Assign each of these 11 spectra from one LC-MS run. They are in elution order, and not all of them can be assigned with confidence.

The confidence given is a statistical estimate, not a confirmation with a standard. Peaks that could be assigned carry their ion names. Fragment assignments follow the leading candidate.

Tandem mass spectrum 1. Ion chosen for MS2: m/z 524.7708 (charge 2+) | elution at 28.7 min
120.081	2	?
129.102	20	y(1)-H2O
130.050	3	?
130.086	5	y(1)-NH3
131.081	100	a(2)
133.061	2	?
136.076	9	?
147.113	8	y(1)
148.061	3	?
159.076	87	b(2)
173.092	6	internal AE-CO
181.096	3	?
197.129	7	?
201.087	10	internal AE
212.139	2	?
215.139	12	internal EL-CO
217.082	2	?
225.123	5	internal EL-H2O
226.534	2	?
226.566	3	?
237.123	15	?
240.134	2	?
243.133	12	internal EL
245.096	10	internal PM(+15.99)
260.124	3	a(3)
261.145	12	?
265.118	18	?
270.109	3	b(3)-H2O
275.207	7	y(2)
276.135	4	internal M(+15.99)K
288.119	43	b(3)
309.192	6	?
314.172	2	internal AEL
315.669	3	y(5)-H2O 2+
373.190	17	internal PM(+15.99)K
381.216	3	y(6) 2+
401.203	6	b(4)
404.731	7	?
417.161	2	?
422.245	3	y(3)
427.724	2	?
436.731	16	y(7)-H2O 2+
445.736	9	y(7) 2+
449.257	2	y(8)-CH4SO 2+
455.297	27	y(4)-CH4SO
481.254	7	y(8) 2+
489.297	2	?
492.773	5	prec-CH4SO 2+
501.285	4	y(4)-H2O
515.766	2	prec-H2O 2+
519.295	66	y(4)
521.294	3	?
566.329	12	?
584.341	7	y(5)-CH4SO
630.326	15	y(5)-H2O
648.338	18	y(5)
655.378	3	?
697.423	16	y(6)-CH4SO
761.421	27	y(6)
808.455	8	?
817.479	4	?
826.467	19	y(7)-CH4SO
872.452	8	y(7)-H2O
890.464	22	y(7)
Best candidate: SAELEPM(+15.99)KK
Confidence: 99%
Other contenders: n/a
Formula: C44H77N11O16S
Intensity explained: 83%

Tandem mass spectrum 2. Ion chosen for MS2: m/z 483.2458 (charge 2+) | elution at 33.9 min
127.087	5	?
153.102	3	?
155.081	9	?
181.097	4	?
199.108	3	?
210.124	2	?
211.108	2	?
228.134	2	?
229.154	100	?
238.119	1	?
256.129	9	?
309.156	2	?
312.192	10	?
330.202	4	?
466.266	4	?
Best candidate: no reliable match

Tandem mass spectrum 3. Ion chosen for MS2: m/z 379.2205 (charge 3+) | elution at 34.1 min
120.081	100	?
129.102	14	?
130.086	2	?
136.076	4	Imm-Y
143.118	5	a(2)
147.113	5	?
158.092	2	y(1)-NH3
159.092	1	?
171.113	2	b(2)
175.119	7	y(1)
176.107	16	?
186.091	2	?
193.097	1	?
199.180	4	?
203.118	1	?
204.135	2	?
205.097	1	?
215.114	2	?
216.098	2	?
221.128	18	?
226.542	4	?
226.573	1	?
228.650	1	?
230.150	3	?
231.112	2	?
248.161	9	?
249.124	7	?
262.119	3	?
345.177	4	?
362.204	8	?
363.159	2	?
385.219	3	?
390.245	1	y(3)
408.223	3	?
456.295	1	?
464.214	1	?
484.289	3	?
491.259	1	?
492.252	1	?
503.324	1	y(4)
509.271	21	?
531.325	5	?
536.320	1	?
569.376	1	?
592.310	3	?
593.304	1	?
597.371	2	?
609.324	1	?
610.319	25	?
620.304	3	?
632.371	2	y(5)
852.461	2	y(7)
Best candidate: AVIGYELSKR
Confidence: 85%
Other contenders: something unlisted (confidence 15%)
Formula: C51H86N14O15
Intensity explained: 8%

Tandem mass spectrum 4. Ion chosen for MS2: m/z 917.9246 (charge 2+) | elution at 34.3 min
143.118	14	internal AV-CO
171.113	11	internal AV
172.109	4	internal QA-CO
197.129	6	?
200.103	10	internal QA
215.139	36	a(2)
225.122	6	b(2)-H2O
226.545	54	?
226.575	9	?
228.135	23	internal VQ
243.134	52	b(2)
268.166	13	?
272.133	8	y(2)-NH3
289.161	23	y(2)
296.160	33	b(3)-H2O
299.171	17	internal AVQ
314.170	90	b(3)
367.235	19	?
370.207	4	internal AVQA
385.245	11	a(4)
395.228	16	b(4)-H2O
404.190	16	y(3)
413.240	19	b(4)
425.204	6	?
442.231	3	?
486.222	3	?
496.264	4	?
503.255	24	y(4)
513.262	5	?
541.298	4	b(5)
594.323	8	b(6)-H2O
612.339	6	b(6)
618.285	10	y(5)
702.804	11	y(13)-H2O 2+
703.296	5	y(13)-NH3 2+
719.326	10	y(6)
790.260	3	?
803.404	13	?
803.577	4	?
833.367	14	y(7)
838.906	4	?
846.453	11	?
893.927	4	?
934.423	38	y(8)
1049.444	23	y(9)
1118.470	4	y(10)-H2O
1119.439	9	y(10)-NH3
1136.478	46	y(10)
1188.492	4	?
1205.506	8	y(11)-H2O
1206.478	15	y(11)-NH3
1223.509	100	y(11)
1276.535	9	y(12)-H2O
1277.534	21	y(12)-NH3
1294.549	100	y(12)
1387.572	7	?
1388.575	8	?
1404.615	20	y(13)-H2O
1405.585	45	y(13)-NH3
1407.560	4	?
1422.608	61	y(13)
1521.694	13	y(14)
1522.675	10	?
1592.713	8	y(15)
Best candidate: ELAVQASSDTNTDVDRN
Confidence: 99%
Other contenders: n/a
Formula: C72H119N23O33
Intensity explained: 84%

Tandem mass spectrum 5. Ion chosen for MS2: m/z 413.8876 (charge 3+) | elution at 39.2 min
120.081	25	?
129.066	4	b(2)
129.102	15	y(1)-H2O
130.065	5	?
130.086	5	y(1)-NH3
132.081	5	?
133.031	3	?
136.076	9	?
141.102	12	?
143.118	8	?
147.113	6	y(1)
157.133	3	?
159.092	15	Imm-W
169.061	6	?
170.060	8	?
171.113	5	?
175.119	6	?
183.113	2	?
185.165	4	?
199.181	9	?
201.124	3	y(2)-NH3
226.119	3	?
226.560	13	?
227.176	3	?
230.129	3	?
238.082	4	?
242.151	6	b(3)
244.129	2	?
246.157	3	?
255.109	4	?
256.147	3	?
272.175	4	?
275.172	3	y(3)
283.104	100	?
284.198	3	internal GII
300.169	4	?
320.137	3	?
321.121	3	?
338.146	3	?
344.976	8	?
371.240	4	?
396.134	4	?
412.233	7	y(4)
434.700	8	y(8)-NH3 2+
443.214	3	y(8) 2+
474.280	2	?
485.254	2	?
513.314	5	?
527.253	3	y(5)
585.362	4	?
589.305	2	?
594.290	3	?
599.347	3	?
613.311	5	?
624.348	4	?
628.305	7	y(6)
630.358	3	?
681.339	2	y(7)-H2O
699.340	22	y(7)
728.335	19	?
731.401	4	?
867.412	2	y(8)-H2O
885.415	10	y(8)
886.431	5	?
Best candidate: AGIIWATDHGAK
Confidence: 99%
Other contenders: n/a
Formula: C56H86N16O16
Intensity explained: 27%

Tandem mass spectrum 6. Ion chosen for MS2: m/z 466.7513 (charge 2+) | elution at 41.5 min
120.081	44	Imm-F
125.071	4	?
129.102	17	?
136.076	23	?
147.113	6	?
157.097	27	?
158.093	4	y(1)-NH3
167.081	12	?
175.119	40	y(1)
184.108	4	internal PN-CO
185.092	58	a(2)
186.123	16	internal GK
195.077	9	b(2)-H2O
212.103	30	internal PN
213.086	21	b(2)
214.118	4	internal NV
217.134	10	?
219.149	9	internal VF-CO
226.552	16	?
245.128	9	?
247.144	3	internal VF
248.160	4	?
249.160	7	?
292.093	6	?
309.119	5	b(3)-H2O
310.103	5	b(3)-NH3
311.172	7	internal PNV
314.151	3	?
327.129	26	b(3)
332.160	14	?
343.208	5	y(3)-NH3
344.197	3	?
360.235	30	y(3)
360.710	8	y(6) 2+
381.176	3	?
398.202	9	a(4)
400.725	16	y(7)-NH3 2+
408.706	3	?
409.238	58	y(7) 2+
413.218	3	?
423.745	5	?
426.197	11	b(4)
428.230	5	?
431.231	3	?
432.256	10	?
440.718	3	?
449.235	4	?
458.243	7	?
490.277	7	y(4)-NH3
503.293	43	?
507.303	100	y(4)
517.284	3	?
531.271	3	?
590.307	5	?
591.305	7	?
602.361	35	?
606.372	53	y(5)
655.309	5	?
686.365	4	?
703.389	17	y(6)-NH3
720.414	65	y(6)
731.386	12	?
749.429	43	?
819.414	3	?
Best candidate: DPNVFGKR
Confidence: 99%
Other contenders: n/a
Formula: C41H65N13O12
Intensity explained: 64%

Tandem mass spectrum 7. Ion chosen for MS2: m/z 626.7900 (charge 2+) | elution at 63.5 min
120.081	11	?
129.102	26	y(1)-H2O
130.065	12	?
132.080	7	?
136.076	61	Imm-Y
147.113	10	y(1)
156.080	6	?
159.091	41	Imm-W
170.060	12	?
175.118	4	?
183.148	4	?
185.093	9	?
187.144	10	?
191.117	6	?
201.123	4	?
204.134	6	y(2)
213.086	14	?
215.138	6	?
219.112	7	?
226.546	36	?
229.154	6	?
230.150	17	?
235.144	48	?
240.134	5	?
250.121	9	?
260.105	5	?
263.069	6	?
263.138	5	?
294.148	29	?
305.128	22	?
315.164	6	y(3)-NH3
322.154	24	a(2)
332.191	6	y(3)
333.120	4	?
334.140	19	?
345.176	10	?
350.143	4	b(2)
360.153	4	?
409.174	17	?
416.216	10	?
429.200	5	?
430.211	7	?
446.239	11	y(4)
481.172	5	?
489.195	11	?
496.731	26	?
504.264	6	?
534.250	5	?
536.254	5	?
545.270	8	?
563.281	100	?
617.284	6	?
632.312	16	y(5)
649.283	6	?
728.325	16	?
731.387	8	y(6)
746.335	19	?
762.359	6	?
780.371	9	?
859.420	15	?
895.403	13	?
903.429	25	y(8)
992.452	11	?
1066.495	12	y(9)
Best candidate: WYGDVWNQGK
Confidence: 99%
Other contenders: n/a
Formula: C59H77N15O16
Intensity explained: 28%

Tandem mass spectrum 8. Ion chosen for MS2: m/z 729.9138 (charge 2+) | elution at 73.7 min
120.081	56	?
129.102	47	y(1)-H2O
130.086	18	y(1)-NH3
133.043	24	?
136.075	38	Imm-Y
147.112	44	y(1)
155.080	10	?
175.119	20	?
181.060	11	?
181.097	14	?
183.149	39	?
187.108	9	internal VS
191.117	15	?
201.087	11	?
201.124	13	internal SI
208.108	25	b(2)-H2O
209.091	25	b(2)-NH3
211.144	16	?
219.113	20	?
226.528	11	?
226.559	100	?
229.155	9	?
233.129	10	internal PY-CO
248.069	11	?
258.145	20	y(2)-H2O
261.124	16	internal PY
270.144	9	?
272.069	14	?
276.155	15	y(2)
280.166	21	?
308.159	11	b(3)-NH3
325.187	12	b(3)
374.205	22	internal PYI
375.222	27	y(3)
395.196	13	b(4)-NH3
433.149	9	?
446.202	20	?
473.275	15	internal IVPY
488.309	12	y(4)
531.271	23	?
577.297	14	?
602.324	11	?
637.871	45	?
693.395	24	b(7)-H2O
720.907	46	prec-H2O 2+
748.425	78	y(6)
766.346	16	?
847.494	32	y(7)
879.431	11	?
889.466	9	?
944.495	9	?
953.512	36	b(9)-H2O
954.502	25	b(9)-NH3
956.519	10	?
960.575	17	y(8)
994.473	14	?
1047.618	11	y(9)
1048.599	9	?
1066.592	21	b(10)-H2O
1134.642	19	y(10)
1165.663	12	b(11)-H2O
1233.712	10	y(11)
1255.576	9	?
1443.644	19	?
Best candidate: QPVSSIVPYIVQ(+0.98)K
Confidence: 99%
Other contenders: n/a
Formula: C68H111N15O20
Intensity explained: 53%

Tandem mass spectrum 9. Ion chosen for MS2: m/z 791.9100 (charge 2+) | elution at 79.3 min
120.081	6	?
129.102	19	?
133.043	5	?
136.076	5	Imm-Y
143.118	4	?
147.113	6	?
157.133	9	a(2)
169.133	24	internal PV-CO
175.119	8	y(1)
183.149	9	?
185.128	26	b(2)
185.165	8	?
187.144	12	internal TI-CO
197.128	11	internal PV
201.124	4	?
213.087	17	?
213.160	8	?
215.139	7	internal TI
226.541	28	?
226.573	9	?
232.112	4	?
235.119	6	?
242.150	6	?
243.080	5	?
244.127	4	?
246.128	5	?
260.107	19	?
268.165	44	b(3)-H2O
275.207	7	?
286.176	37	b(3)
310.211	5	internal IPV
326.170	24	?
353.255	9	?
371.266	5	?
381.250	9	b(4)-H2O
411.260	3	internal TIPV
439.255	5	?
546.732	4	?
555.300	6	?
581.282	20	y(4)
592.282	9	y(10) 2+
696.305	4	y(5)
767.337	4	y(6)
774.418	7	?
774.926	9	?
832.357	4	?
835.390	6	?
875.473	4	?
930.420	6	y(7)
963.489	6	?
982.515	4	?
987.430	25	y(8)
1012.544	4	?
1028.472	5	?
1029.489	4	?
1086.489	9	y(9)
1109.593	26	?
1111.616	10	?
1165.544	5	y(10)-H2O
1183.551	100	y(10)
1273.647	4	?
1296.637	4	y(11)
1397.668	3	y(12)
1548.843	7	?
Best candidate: IATIPVGYADGYWR as its M+1 isotope
Confidence: 99%
Other contenders: n/a
Formula: C75H108N18O20
Intensity explained: 54%

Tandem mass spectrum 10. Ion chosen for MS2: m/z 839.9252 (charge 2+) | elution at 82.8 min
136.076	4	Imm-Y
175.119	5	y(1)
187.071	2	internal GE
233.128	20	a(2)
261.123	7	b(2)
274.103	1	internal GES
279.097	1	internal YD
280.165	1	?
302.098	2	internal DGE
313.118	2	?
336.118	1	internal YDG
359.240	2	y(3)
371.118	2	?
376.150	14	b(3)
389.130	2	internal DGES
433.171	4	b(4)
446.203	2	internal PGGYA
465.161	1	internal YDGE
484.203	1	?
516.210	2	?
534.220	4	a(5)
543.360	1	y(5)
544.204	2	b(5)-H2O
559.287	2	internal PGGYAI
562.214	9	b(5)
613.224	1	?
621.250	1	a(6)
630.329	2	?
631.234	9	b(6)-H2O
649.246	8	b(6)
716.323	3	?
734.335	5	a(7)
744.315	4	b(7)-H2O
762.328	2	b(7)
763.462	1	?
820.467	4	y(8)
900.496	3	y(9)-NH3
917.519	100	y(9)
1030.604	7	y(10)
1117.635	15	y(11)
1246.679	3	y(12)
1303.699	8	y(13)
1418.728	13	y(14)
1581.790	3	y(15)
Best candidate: PYDGESIPGGYAIALR
Confidence: 99%
Other contenders: n/a
Formula: C76H115N19O24
Intensity explained: 94%

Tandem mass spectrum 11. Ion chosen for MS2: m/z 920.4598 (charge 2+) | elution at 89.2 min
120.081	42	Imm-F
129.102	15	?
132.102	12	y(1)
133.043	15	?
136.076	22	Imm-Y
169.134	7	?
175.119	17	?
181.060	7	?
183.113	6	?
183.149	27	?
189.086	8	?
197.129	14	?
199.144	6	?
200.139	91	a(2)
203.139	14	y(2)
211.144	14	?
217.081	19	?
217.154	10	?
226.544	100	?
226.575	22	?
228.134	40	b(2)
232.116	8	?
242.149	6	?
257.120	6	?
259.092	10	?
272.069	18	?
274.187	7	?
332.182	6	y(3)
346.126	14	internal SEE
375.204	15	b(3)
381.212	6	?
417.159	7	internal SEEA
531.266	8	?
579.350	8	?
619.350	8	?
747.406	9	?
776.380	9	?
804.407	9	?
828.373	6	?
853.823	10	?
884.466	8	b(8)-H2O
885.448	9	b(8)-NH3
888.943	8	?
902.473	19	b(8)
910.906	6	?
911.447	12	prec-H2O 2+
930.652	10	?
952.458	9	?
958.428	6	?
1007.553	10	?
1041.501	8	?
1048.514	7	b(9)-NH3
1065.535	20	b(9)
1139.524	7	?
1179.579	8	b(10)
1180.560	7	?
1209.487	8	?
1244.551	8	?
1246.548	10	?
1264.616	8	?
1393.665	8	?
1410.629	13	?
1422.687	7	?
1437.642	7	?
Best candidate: NIFNGDKLYNLSEEAL
Confidence: 99%
Other contenders: n/a
Formula: C82H126N20O28
Intensity explained: 38%

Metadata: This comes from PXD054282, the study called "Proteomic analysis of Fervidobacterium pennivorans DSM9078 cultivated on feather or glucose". Organism(s): Fervidobacterium pennivorans DSM 9078. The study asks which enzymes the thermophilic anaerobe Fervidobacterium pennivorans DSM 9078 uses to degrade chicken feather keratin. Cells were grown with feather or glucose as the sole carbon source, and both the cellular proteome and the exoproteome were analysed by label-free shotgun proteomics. The sample: strain: DSM 9078; genome: CP003260. Protease for the digest: trypsin. Acquired on Orbitrap Exploris 480.